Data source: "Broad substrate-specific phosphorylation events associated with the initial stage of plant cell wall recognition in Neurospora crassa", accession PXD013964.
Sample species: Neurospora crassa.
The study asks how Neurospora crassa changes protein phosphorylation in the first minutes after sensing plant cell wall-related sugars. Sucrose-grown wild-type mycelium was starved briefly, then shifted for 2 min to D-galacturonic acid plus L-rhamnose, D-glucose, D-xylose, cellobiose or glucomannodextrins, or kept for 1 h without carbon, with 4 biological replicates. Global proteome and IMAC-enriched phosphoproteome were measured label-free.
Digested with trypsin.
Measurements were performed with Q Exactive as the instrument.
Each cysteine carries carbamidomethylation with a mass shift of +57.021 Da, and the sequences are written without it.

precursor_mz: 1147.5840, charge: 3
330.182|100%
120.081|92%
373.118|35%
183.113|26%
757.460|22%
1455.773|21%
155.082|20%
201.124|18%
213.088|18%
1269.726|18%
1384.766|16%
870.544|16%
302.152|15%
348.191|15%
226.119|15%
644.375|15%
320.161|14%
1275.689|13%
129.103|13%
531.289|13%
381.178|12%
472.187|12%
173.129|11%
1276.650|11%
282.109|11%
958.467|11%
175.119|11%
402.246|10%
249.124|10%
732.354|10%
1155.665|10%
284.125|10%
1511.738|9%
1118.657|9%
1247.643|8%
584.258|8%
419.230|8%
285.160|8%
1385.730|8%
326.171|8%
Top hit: VTFAPDCVGPEVEEIVNKADNGEVILLENLR as its M+1 isotope
Confidence: 65%
Runners-up: VTFAPDCVGPEVEEIVN[+0.9840]KADNGEVILLENLR, probability 20%
Deamidation and a 13C precursor both add about 1 Da.
Organism: Neurospora crassa
Observed mass: 3439.730 Da (M+1 peak)
Fragment assignments (best match):
120.081,immonium F
155.082,int GP
173.129,a2
175.119,y1
183.113,b2-18
201.124,b2
213.088,int PD
249.124,int TF
284.125,int APD
302.152,int TFA-18
320.161,int TFA
326.171,int PEV
330.182,b3-18
348.191,b3
373.118,int PDC
402.246,y3
419.230,b4
472.187,int PDCV
531.289,y4
584.258,int PEVEE
644.375,y5
757.460,y6
870.544,y7
1155.665,y10
1269.726,y11
1275.689,y23^2
1384.766,y12
1455.773,y13